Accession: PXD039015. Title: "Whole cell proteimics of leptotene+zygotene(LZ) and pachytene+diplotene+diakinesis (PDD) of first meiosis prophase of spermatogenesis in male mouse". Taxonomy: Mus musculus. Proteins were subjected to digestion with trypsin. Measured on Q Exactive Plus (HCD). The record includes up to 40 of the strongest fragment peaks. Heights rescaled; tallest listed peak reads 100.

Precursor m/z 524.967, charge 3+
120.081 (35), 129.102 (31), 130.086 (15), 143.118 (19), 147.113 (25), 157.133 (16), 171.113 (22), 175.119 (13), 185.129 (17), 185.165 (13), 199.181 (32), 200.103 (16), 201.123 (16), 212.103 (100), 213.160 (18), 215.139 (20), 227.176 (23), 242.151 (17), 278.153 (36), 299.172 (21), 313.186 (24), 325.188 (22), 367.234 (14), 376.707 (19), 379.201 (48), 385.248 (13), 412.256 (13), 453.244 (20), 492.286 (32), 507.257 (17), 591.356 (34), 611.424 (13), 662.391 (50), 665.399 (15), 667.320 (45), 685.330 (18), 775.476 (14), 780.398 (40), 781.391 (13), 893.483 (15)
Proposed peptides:
* ENGLRDILAVLTMK	confident
Modified residues: none | Formula: C68H121N19O21S | Calculated mass: 1571.8705 Da | Share of listed intensity explained: 63% | Bonds covered: 9 of 13 | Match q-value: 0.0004 | Protein: Heat shock 70 kDa protein 14 (Hspa14, Q99M31) | Position in protein: 470-483 | Protein's organism: Mus musculus | Measured neutral mass: 1571.879 Da | Residues whose order the peaks leave open: E1-N2, G3-D6
Peak assignments:
y6+: 662.391
y3+: 379.201
b6-H2O+: 667.320
b7-H2O+: 780.398
y2+: 278.153
y5+: 591.356
y4+: 492.286
int(IL-CO): 199.181
y1-H2O+: 129.102
y1+: 147.113
int(IL): 227.176
int(GL): 171.113
int(LT): 215.139
int(GL-CO): 143.118
b6+: 685.330
int(VL): 213.160
int(LA): 185.129
int(LA-CO): 157.133
y1-NH3+: 130.086
b8-H2O+: 893.483
y12++: 665.399
y7+: 775.476
int(VL-CO): 185.165
b7-NH3+: 781.391
int(AVLT): 385.248